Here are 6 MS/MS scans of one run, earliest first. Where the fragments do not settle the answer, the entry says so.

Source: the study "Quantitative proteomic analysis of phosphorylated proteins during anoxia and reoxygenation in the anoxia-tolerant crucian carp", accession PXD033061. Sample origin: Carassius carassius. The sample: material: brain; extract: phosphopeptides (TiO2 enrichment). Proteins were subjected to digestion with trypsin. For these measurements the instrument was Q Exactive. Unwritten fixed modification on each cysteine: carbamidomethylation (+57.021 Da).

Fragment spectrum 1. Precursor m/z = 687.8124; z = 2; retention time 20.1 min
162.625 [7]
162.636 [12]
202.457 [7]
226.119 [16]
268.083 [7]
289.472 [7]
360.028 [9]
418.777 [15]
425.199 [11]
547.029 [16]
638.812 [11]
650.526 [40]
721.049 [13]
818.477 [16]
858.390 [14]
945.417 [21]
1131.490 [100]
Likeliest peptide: DKGESAYAQYDK
Reliability: 90%
Next best: none
Formula: C59H87N15O23
Intensity explained: 50%
Backbone bonds with an ion: 4 of 11
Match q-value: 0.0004
Observed mass: 1373.610 Da
Residues whose order the peaks leave open: D1-K2, G3-E4, A6-Q9, Y10-K12
Annotation:
ion	m/z
y3	425.199
y7	858.390
y8	945.417
y10	1131.490
b2-H2O	226.119

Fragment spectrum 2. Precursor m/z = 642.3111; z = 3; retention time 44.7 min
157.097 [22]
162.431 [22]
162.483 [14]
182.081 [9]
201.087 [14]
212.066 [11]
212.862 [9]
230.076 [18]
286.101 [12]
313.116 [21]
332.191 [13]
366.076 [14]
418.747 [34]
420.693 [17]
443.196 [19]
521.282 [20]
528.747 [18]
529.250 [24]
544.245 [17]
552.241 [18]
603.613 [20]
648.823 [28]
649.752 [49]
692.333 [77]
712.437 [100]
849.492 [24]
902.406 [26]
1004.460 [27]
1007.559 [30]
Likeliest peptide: DNGAALSCEASHPALVGQK
Reliability: 90%
Next best: none
Formula: C79H129N25O29S
Intensity explained: 46%
Backbone bonds with an ion: 7 of 18
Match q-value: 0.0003
Observed mass: 1923.911 Da
Residues whose order the peaks leave open: D1-N2, G3-L6, C8-E9, A10-S11, P13-V16, G17-K19
Annotation:
ion	m/z
y3	332.191
y7	712.437
y8	849.492
y10	1007.559
y12++	648.823
y13++	692.333
b2	230.076
b2-H2O	212.066
int VG	157.097
int EA	201.087

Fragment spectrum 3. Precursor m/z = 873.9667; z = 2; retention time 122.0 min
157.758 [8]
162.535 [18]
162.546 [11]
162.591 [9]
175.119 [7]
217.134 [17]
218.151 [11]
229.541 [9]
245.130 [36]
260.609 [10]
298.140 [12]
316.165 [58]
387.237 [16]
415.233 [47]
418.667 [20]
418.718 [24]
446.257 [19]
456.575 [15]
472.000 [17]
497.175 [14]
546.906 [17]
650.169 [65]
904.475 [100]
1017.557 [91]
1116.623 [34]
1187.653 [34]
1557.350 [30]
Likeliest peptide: DSIPFAVIGSNTVVEAK
Reliability: 90%
Next best: none
Formula: C78H127N19O26
Intensity explained: 61%
Backbone bonds with an ion: 6 of 16
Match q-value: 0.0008
Observed mass: 1745.919 Da
Residues whose order the peaks leave open: D1-F5, G9-V13, V14-E15, A16-K17
Annotation:
ion	m/z
y2	218.151
y4	446.257
y9	904.475
y10	1017.557
y11	1116.623
y12	1187.653
b3-H2O	298.140
int PF-CO	217.134
int PF	245.130
int PFA	316.165
int PFAV	415.233

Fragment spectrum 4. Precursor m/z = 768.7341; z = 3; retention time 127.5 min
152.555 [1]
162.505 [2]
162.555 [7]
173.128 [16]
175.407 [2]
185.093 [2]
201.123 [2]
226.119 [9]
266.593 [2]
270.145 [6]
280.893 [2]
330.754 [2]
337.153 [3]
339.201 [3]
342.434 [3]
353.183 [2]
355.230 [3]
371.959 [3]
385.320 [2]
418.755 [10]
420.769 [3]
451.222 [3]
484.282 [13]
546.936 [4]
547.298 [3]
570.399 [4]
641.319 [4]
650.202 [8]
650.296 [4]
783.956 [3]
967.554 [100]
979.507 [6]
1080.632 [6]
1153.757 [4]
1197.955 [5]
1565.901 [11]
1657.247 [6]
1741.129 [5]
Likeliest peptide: SIS(+79.97)IEEPQLFIPDNAPVVKK
Reliability: 80%
Next best: S(+79.97)ISIEEPQLFIPDNAPVVKK (prob. 10%)
Observed mass: 2303.180 Da
Annotation under the best match:
ion	m/z
y5	570.399
y9	967.554
y9++	484.282
y10	1080.632
y14	1565.901
b2	201.123
b3-H3PO4	270.145
b6-H3PO4	641.319
b9-H3PO4	979.507
a2	173.128
int PQ	226.119
int PQL	339.201

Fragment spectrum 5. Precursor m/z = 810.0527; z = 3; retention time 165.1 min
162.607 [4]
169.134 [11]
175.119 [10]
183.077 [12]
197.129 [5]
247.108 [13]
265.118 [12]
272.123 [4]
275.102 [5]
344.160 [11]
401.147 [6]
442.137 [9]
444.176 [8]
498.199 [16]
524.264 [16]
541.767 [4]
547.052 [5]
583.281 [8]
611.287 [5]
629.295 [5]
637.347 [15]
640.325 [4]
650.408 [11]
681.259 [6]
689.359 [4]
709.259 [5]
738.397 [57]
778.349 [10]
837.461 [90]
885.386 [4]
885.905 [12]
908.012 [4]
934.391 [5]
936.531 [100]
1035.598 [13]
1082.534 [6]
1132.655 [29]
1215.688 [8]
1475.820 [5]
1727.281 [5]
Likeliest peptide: EYGS(+79.97)PLKPYT(+79.97)PVVVTLWYR
Reliability: 95%
Next best: none
Formula: C110H164N24O34P2
Intensity explained: 70%
Backbone bonds with an ion: 8 of 18
Observed mass: 2427.136 Da
Residues whose order the peaks leave open: E1-T10, W17-Y18
Annotation:
ion	m/z
y1	175.119
y3	524.264
y4	637.347
y5	738.397
y6	837.461
y7	936.531
y8	1035.598
y9	1132.655
y10-H3PO4	1215.688
y12-H3PO4	1475.820
b2-H2O	275.102
b6-H3PO4	629.295
b6-H2O	709.259
a2	265.118
int PV-CO	169.134
int PV	197.129
int PYT(+79.97)	442.137

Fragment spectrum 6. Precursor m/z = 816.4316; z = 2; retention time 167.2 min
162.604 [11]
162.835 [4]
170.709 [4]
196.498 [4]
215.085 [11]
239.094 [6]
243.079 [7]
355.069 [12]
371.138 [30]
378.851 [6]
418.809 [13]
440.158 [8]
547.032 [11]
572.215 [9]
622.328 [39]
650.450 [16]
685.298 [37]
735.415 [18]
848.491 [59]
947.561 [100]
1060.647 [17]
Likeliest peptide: AGVTY(+79.97)IVQVYAVIR
Reliability: 50%
Next best: AGVT(+79.97)YIVQVYAVIR (prob. 5%)
Observed mass: 1630.849 Da
Annotation under the best match:
ion	m/z
y7	848.491
y8	947.561
y9	1060.647
b5	572.215
b6	685.298